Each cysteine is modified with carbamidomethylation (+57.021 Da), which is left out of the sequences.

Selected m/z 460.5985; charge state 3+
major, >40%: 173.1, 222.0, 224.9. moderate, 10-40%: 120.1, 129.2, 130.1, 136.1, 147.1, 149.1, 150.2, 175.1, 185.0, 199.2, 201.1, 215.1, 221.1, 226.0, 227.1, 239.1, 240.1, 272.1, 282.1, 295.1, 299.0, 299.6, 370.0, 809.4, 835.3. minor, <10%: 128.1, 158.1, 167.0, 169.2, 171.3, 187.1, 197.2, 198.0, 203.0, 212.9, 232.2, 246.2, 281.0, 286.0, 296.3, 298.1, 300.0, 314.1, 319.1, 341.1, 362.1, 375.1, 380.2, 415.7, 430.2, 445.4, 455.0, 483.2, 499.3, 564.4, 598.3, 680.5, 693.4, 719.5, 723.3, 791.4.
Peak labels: 147.1 y1, 246.2 y2, 430.2 y4, 680.5 y6, 809.4 y7, 483.2 y9++, 201.1 b2, 129.2 y1-H2O, 282.1 b3-H2O, 173.1 a2, 272.1 a3 or y5++
Leading candidate: SLVDGVEHIALVK
P(correct): 0.99
Modifications: none; Bond coverage: 7 of 12; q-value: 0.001; From protein: GTP cyclohydrolase II domain-containing protein (AB1Y20_019350, A0AB34JU34); Residues: 244-256; Taxon: Prymnesium parvum; Neutral mass: 1378.774 Da; Residues whose order the peaks leave open: S1-L2, V3-D4, G5-V6, H8-I9, A10-L11

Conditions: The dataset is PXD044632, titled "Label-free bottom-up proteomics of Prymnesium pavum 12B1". Organism of origin: Prymnesium parvum. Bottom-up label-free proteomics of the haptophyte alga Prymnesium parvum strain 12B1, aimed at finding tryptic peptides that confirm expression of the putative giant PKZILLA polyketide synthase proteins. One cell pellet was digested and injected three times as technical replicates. Conditions of this sample: strain: 12B1; material: lyophilized cell pellet; extract: tryptic peptides (urea/SDS lysate). Digest: trypsin. Setup: Orbitrap Fusion, HCD. Low-resolution MS/MS; allow 0.5 m/z on fragment masses.